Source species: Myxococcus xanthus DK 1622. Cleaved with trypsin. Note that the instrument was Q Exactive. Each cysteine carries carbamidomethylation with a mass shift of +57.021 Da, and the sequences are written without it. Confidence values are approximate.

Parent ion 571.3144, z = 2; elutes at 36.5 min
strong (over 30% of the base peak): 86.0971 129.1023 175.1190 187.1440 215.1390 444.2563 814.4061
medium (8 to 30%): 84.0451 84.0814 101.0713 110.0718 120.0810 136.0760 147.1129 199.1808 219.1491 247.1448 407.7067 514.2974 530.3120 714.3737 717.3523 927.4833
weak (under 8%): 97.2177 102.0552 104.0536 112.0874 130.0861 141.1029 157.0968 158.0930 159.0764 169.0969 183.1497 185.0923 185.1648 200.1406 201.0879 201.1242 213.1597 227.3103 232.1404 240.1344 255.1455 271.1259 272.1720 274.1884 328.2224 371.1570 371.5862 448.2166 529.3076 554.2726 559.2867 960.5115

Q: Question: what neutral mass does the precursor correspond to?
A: 1140.614 Da, where the mass equals 2 times (m/z − 1.00728).

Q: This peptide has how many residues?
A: A total of 11 residues.

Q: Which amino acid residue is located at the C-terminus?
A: It is arginine (R).

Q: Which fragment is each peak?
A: {"immonium L/I": 86.0971, "immonium R-NH3": 112.0874, "internal PA-CO": 141.1029, "internal PS-CO": 157.0968, "y1-NH3": 158.0930, "internal SA": 159.0764, "internal PA": 169.0969, "y1": 175.1190, "internal PS": 185.0923, "a2": 187.1440, "b2": 215.1390, "b3": 328.2224, "internal PSAD": 371.1570, "y8++": 407.7067, "y4": 444.2563, "y5": 559.2867, "y7": 717.3523, "y8": 814.4061, "y9": 927.4833}

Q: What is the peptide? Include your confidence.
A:
#1 TILPSADPATR 99%